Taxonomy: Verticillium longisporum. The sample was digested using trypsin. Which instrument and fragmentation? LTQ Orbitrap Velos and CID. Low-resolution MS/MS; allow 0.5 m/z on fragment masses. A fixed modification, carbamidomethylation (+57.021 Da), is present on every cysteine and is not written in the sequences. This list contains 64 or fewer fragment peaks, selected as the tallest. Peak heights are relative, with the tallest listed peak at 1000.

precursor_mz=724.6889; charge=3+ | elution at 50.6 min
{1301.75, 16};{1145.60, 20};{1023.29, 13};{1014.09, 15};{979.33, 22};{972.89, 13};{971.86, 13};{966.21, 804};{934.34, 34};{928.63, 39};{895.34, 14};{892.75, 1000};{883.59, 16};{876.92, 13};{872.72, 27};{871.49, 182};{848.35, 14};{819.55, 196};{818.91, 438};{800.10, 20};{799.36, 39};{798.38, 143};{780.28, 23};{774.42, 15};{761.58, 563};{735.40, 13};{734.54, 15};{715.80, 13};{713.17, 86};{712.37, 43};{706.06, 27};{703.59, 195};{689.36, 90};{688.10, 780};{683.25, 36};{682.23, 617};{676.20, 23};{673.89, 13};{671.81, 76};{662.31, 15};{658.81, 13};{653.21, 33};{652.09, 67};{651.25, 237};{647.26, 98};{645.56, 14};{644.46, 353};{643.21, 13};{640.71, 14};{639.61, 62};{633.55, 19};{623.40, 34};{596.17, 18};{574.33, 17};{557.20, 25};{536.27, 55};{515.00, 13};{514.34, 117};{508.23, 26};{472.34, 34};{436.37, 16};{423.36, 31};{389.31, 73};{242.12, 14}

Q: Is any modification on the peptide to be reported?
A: Yes, list oxidation on M4.

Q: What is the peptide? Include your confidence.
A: GAIM(ox)FDFPSYRPSIGDNLR (high, 99%)

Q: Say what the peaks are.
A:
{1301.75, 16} unassigned;{1145.60, 20} b10;{1023.29, 13} unassigned;{1014.09, 15} unassigned;{979.33, 22} unassigned;{972.89, 13} unassigned;{971.86, 13} unassigned;{966.21, 804} y16^2;{934.34, 34} unassigned;{928.63, 39} unassigned;{895.34, 14} unassigned;{892.75, 1000} y15^2;{883.59, 16} unassigned;{876.92, 13} unassigned;{872.72, 27} unassigned;{871.49, 182} y8;{848.35, 14} unassigned;{819.55, 196} unassigned;{818.91, 438} y14^2;{800.10, 20} b14^2;{799.36, 39} b7+i;{798.38, 143} b7;{780.28, 23} b7-18;{774.42, 15} unassigned;{761.58, 563} y13^2;{735.40, 13} unassigned;{734.54, 15} unassigned;{715.80, 13} unassigned;{713.17, 86} unassigned;{712.37, 43} unassigned;{706.06, 27} unassigned;{703.59, 195} unassigned;{689.36, 90} unassigned;{688.10, 780} y12^2;{683.25, 36} unassigned;{682.23, 617} y17^3;{676.20, 23} unassigned;{673.89, 13} unassigned;{671.81, 76} unassigned;{662.31, 15} unassigned;{658.81, 13} unassigned;{653.21, 33} unassigned;{652.09, 67} unassigned;{651.25, 237} b6 or b11^2;{647.26, 98} unassigned;{645.56, 14} unassigned;{644.46, 353} y16^3;{643.21, 13} unassigned;{640.71, 14} unassigned;{639.61, 62} y11^2;{633.55, 19} unassigned;{623.40, 34} a6;{596.17, 18} unassigned;{574.33, 17} unassigned;{557.20, 25} y5-17;{536.27, 55} b5;{515.00, 13} unassigned;{514.34, 117} y9^2;{508.23, 26} unassigned;{472.34, 34} unassigned;{436.37, 16} unassigned;{423.36, 31} unassigned;{389.31, 73} b4;{242.12, 14} unassigned

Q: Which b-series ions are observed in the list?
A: b4, b5, b7, b10 and b14.